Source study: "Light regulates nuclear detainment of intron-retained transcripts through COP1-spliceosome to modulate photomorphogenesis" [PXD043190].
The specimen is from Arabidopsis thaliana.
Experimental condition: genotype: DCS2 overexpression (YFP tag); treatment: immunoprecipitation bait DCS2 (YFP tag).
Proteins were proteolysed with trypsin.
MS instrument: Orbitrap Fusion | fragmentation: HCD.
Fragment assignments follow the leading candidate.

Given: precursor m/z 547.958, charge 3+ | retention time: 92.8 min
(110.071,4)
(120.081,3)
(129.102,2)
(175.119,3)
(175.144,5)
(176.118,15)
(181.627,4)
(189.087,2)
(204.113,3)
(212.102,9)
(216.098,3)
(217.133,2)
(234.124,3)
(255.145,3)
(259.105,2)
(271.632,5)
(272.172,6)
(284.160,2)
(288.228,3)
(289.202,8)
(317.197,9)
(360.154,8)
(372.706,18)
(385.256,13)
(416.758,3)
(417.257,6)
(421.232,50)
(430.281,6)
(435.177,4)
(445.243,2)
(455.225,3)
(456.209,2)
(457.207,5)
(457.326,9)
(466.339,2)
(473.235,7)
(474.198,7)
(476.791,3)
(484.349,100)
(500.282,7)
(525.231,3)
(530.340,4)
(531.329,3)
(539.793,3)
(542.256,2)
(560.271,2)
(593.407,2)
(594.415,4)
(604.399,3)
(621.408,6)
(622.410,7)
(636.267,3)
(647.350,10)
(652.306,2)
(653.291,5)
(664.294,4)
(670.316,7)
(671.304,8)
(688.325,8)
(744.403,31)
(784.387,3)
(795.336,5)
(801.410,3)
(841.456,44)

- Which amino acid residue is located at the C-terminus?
  Arginine [R].

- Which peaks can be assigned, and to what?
  Imm-F (120.081) | y1 (175.119) | b2 (189.087) | internal SQ (216.098) | y2-NH3 (255.145) | internal SGN (259.105) | y2 (272.172) | b4 (360.154) | y6++ (372.706) | y3 (385.256) | y7++ (421.232) | a5 (445.243) | b5-H2O (455.225) | b5-NH3 (456.209) | internal PPFD (457.207) | b5 (473.235) | y4 (500.282) | b6-H2O (542.256) | b6 (560.271) | y5 (647.350) | b7-H2O (670.316) | b7-NH3 (671.304) | b7 (688.325) | y6 (744.403) | b8-NH3 (784.387) | b8 (801.410) | y7 (841.456)

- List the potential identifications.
  TSGNLSQIPPFDIPR - 0.99